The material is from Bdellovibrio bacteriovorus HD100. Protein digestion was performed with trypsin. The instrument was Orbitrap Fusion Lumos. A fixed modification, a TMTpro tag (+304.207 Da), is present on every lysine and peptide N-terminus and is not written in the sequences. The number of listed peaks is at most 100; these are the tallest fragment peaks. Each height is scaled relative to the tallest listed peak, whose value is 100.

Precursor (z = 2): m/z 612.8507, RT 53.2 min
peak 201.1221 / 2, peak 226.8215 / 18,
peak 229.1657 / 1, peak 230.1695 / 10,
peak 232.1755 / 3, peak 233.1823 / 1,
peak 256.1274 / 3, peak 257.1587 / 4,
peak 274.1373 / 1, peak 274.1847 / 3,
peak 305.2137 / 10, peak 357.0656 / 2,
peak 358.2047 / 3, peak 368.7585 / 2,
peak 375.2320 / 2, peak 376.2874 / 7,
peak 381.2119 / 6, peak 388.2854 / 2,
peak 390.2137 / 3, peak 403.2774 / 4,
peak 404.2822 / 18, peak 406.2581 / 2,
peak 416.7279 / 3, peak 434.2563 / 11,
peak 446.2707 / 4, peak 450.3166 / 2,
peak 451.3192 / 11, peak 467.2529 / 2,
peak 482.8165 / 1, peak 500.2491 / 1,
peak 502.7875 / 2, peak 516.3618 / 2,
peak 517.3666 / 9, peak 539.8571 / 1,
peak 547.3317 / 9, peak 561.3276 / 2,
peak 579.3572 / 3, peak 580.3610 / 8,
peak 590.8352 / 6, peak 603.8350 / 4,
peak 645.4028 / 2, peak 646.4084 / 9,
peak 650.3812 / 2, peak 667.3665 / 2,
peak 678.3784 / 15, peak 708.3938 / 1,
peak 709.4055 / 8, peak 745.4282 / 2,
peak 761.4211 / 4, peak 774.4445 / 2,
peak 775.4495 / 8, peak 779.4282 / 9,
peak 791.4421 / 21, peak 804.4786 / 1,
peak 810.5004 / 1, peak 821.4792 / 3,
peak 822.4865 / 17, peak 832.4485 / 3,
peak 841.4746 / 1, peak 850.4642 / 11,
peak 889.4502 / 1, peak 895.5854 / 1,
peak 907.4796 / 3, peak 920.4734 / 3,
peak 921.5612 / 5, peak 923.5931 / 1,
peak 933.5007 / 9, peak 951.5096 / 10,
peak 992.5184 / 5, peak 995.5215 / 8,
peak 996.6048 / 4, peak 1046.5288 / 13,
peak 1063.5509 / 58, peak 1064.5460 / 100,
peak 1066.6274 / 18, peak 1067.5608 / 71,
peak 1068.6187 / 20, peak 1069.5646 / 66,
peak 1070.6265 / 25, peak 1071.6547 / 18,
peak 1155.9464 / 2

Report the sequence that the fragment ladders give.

The 2+ precursor at m/z 612.8507 corresponds to a neutral mass of 1223.687 Da.

y ladder as read from the C-terminus, with water plus a proton (19.018) as the base:
y2 274.1847: +255.1669 = a gap consistent with R + V
y3 375.2320: +101.0473 = T
y4 446.2707: +71.0387 = A
y 791.4421: +345.1714 = a stretch of undetermined residues
Between the last y ion and the whole peptide (MH+): 433.25 = E with the terminal +304.21

Start at 1.007 (a proton) and follow the b series from the N-terminus:
b1 434.2563: +433.2490 = E with the terminal +304.21
b2 547.3317: +113.0754 = L/I
b3 678.3784: +131.0467 = M
b4 779.4282: +101.0498 = T
b5 850.4642: +71.0360 = A
b6 951.5096: +101.0454 = T
Subtracting water and the last b ion from MH+: 255.17 = a gap consistent with R + V

That gives ELMTAT[255.1669 Da]; these steps do not settle the rest. Each L may be isoleucine.

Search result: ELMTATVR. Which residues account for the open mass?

255.1669 = VR (calculated 255.170)
The peptide's calculated mass is 1223.687 Da.

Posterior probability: 99%
Peaks accounted for: y7 791.44, b3 678.38, b1 434.26, b5 850.46, b6 951.51, tag ion 305.21, b2 547.33, b6-H2O 933.50, b4 779.43, y4 446.27, b4-H2O 761.42, prec-H2O 2+ 603.84, y2-NH3 257.16, y3-NH3 358.20, b5-H2O 832.45, y2 274.18, y3 375.23, a1 406.26, a3 650.38